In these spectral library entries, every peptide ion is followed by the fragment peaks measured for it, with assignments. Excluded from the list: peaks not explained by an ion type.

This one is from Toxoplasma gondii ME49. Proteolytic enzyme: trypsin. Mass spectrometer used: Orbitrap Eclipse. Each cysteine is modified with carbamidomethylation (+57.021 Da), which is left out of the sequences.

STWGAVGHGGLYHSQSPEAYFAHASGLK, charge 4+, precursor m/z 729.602
110.071	32	imm(H)
120.081	45	imm(F)
129.102	14	y1-H2O
130.086	14	y1-NH3
136.075	41	imm(Y)
147.113	18	y1
159.091	100	imm(W)
161.092	23	a2
189.087	18	b2
244.108	16	WG internal
306.678	20	y6^2
315.145	21	WGA internal
404.252	21	y4
415.730	13	y8^2
475.289	27	y5
485.221	12	b5-H2O
612.347	44	y6
645.823	70	y12^2
682.585	19	y26^4
682.835	28	y26^4+i
683.386	61	y7
753.037	22	y21^3
772.043	27	y22^3
804.877	12	b16-NH3^2
805.066	15	y23^3
813.387	14	b16^2
830.451	53	y8
847.751	30	y25^3
865.412	17	y16^2
926.426	20	b18^2
961.946	25	b19^2
993.517	32	y9
1043.478	14	b20^2
1043.976	22	b20^2+i
1060.511	24	y20^2
1064.553	25	y10
1186.560	13	b12
1290.640	85	y12
1377.685	24	y13
How sure: 0.99

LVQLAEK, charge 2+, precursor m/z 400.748
72.080	42	imm(V)
84.044	23	imm(E-H2O)
84.080	38	imm(K-NH3)
86.096	100	imm(L/I)
101.071	16	imm(Q)
102.055	9	imm(E)
129.102	51	y1-H2O
130.086	9	y1-NH3
147.113	20	y1
185.165	45	a2
213.159	9	b2
258.144	6	y2-H2O
276.156	5	y2
313.186	7	QLA internal
341.219	7	b3
347.193	16	y3
460.275	11	y4
570.323	13	y5-H2O
571.309	20	y5-NH3
588.333	13	y5
687.404	11	y6
How sure: 0.99

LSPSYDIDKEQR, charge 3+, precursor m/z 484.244
136.075	15	imm(Y)
157.097	22	SP-CO internal
167.081	7	SP-H2O internal
173.128	49	a2
175.119	16	y1
185.092	25	SP internal
201.123	31	b2
279.100	6	YD internal
280.663	8	y4^2
286.151	5	y2-NH3
303.178	27	y2
366.130	9	SYD internal
394.717	22	y6^2
417.540	74	y10^3
432.221	19	y3
452.233	17	y7^2
463.184	27	PSYD internal
533.764	43	y8^2
560.316	36	y4
568.276	11	y9-H2O^2
577.280	100	y9^2
625.807	89	y10^2
669.322	28	y11^2
675.343	43	y5
788.427	26	y6
903.456	40	y7
1066.523	39	y8
1153.550	45	y9
How sure: 0.99

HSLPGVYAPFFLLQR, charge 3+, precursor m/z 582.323
110.071	7	imm(H)
120.080	17	imm(F)
136.075	50	imm(Y)
155.080	3	PG internal
175.119	6	y1
217.133	15	PF-CO internal
225.096	7	b2
245.128	11	PF internal
267.150	3	FF-CO internal
295.142	3	FF internal
303.177	5	y2
338.182	7	b3
392.197	8	PFF internal
416.262	11	y3
460.770	20	y7^2
492.257	12	b5
505.282	6	PFFL internal
529.346	15	y4
573.312	13	b6-H2O
591.325	53	b6
676.415	39	y5
726.394	4	a7
736.380	7	b7-H2O
754.388	24	b7
797.425	5	a8
807.418	6	b8-H2O
823.482	27	y6
825.423	15	b8
903.509	3	y7-NH3
920.535	100	y7
991.570	8	y8
How sure: 0.99

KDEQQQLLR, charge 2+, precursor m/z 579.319
84.080	34	imm(K-NH3)
86.096	16	imm(L/I)
175.119	20	y1
226.119	11	b2-H2O
227.104	4	b2-NH3
244.129	8	b2
288.203	8	y2
355.162	5	b3-H2O
373.174	6	b3
401.286	10	y3
484.204	3	b4-NH3
529.346	12	y4
570.310	9	precursor-H2O^2
570.805	34	precursor-NH3^2
640.383	4	y5-NH3
657.405	21	y5
740.321	4	b6-NH3
768.441	6	y6-NH3
785.465	31	y6
870.429	4	b7
896.495	5	y7-H2O
897.481	5	y7-NH3
914.508	44	y7
1012.510	6	y8-NH3
1029.534	100	y8
How sure: 0.99